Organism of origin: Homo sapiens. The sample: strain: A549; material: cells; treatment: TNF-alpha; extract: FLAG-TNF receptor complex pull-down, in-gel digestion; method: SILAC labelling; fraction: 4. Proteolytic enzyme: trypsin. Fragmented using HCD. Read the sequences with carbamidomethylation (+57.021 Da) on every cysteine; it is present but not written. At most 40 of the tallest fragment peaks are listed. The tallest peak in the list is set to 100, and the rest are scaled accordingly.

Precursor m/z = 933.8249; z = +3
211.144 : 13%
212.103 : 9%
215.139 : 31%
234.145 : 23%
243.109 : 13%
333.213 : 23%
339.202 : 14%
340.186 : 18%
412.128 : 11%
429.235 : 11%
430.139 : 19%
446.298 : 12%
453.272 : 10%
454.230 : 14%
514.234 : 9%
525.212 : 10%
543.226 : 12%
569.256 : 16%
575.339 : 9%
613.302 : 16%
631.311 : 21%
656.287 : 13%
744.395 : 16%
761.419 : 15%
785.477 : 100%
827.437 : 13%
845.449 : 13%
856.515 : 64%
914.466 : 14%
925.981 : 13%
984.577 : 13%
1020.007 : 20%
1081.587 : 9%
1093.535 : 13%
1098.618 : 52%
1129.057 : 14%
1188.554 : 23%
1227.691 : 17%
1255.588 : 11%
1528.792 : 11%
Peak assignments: 211.14 = int. PL, 215.14 = b2, 234.15 = y2, 243.11 = int. NQ, 333.21 = y3, 339.20 = int. PLQ, 340.19 = int. PLE, 429.24 = b4, 446.30 = y4, 453.27 = int. PLEI, 454.23 = int. PLQD, 569.26 = int. PLQDD, 575.34 = y5, 613.30 = b6-H2O, 631.31 = b6, 656.29 = int. PLQDDS, 744.40 = b7, 785.48 = y7, 827.44 = b8-H2O, 845.45 = b8, 856.52 = y8, 914.47 = b9-H2O, 984.58 = y9, 1081.59 = y10-NH3, 1098.62 = y10, 1528.79 = y14
Match: TLVDMALTSPLQDDSINQAPLEIVSK at M+1
Certainty: high
Elemental formula: C121H204N30O43S; Bond coverage: 14 of 25; Protein: C-Maf-inducing protein (CMIP, Q8IY22); Protein positions: 184-209; Taxon: Homo sapiens; Measured neutral mass: 2798.453 Da (M+1 peak); Order not shown by the fragments: T1-L2, V3-D4, M5-A6, S9-Q12, D13-I16, P20-L21, S25-K26